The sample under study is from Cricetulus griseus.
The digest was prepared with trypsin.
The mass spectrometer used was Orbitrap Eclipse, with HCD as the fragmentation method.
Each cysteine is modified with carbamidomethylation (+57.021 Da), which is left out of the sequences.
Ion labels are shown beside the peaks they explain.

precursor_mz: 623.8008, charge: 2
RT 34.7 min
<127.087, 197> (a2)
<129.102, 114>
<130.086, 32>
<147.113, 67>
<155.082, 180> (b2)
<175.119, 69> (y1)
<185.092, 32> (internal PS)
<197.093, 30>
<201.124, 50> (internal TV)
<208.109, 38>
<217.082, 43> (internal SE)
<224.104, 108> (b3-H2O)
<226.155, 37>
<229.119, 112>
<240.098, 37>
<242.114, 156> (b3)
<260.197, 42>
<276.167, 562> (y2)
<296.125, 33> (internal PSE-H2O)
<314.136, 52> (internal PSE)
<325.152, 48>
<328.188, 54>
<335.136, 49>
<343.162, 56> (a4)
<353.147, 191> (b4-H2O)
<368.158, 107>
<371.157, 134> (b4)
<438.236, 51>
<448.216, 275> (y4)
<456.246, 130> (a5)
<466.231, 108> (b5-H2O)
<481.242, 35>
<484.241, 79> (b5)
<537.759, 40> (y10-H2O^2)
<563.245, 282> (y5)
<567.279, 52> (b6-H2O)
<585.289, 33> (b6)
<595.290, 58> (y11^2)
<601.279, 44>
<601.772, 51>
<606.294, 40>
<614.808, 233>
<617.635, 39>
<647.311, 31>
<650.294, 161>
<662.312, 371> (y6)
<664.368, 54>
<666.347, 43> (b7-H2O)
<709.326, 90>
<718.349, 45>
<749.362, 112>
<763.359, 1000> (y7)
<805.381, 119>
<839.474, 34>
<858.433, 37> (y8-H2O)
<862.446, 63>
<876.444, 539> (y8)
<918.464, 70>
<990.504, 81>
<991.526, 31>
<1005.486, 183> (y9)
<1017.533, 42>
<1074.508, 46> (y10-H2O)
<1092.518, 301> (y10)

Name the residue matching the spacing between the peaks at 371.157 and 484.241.
gap=113.084; residue=leucine or isoleucine (L/I); residue mass=113.084

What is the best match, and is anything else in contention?
1. GPSELTVDGDTR | confident, 99%
Probably co-isolated: VEVLSAETQNR (2+, m/z 623.33): 229.119 (b2); 328.188 (b3); 647.311 (y5); 718.349 (y6); 805.381 (y7); 918.464 (y8); 1017.533 (y9)